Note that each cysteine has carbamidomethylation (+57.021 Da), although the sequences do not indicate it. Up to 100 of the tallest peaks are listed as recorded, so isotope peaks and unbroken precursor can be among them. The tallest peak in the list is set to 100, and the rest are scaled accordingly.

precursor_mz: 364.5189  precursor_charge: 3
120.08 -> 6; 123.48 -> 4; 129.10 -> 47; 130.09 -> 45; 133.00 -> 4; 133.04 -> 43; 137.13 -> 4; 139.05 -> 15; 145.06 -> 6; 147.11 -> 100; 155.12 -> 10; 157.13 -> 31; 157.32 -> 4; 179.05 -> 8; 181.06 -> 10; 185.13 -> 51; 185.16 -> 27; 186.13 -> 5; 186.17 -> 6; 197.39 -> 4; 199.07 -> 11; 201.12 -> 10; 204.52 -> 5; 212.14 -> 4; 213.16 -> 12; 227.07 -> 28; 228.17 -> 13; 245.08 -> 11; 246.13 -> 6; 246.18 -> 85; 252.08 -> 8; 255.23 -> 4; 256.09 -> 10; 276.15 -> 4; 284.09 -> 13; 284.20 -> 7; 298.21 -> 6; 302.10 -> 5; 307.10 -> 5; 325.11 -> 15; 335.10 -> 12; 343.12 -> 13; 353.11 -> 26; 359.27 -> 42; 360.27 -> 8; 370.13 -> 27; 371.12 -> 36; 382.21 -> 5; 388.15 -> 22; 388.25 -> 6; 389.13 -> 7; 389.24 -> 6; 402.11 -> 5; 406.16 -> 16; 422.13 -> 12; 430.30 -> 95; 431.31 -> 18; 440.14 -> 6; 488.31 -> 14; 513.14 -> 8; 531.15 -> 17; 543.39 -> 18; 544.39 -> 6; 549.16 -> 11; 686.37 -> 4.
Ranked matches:
#1 EDGSCLALVK, probability 0.99
Mods: only the fixed ones | Elemental formula: C45H78N12O17S | Mass error: +1.8 ppm | Cleavages seen: 8 of 9 | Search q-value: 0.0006
Fragment ions: y(1)-H2O (129.10), y(1)-NH3 (130.09), imm(C(cam)) (133.04), GS internal (145.06), y(1) (147.11), LA-CO internal (157.13), LA internal (185.13), LV-CO internal (185.16), LA internal M+1 (186.13), LV-CO internal M+1 (186.17), LV internal (213.16), b(2)-H2O (227.07), y(2)-H2O (228.17), b(2) (245.08), y(2) (246.18), b(3)-H2O (284.09), ALV internal (284.20), LAL internal (298.21), b(3) (302.10), y(3) (359.27), y(3) M+1 (360.27), b(4)-H2O (371.12), b(4) (389.13), y(4) (430.30), y(4) M+1 (431.31), b(5)-H2O (531.15), y(5) (543.39), y(5) M+1 (544.39), b(5) (549.16)

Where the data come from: Enzyme: trypsin. Measured on Orbitrap Exploris 480 (HCD).